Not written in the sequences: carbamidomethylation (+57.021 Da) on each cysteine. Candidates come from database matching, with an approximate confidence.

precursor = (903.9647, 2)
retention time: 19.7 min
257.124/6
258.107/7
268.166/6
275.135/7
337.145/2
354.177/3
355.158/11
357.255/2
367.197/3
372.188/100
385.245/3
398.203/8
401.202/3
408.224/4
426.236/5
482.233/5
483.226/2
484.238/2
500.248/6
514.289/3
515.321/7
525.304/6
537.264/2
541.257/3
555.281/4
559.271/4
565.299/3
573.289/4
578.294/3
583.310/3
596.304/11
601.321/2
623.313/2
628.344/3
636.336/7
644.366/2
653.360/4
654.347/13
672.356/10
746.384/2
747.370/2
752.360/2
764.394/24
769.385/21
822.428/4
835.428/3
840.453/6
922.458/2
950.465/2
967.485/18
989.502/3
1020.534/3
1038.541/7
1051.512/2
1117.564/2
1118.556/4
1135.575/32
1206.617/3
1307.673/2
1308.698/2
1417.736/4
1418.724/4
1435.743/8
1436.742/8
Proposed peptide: LTAVESAPAPTPTAQPQQ
How sure: high
Competing matches: none
PTMs: none | Monoisotopic mass: 1805.9159 Da | Cleavages seen: 9 of 17 | Protein's organism: Myxococcus xanthus | Residues whose order the peaks leave open: L1-V4, P8-A9, P10-T11, P12-A14
Assigned peaks:
275.135	y2 +QQ
372.188	y3 +P
500.248	y4 +Q
769.385	y7 +PTA
967.485	y9 +PT
1135.575	y11 +PA
1206.617	y12 +A
385.245	b4
514.289	b5 +E
601.321	b6 +S
672.356	b7 +A
840.453	b9 +PA
1038.541	b11 +PT
1435.743	b15
257.124	y2-18
258.107	y2-17
354.177	y3-18
355.158	y3-17
482.233	y4-18
752.360	y7-17
950.465	y9-17
1117.564	y11-18
1118.556	y11-17
268.166	b3-18
583.310	b6-18
654.347	b7-18
1020.534	b11-18
1417.736	b15-18
1418.724	b15-17
644.366	a7
367.197	internal PAPT
398.203	internal PTAQ
401.202	internal TAVE
565.299	internal PAPTPT
596.304	internal PTPTAQ
623.313	internal PTAQPQ
1436.742	b15+i

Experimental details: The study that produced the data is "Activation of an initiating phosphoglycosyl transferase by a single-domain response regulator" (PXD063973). Sample origin: Myxococcus xanthus DK 1622. Cells grown exponentially in 1% CTT broth; whole-cell SLS lysis, trypsin digest and DIA, or biotin labelling, streptavidin pull-down and on-bead digest with DDA; nanoLC C18, Orbitrap Exploris 480, HCD. Conditions of this sample: strain: DK1622 background; material: cells. Digestion: trypsin. Spectra were acquired by HCD fragmentation; the instrument was Orbitrap Exploris 480.